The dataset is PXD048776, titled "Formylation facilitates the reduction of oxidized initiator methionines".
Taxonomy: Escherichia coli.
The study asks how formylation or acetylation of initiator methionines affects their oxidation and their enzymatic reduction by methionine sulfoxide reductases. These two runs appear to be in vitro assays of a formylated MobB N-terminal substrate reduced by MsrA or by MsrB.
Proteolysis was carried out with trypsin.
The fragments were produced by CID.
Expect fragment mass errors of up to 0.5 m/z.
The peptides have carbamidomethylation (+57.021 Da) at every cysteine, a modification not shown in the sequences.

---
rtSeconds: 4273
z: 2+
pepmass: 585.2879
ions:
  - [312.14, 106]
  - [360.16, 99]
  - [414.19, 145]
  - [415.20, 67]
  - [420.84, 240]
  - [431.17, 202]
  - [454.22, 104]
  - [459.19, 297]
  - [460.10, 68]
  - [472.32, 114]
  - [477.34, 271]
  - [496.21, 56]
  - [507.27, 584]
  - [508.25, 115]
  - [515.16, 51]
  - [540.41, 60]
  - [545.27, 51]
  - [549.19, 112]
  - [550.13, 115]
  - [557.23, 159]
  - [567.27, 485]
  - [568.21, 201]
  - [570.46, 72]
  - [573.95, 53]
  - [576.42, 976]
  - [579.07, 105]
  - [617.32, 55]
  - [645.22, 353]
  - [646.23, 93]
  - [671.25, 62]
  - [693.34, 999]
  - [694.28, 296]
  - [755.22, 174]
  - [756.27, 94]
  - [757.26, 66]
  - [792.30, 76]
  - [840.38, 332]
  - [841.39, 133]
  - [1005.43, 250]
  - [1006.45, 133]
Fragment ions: y3 360.16 | y4 507.27 | y5 693.34 | y6 840.38 | y6 2+ 420.84 | b3-H2O 312.14 | b4-H2O 459.19 | b5-H2O 645.22 | b6-H2O 792.30 | b8-H2O 1005.43 | b4 or y7 2+ 477.34 | precursor-H2O 2+ 576.42 | b4-H2O 13C 460.10 | y4 13C 508.25 | b5-H2O 13C 646.23 | y5 13C 694.28 | y6 13C 841.39
Interpretation: ESLFWM[+15.9949]NVK (0.99)
Modifications: oxidation on M6 | Molecular formula: C54H80N12O15S | Calculated monoisotopic mass: 1168.5587 Da | Precursor error: +2.2 ppm | Cleavages seen: 4 of 8 | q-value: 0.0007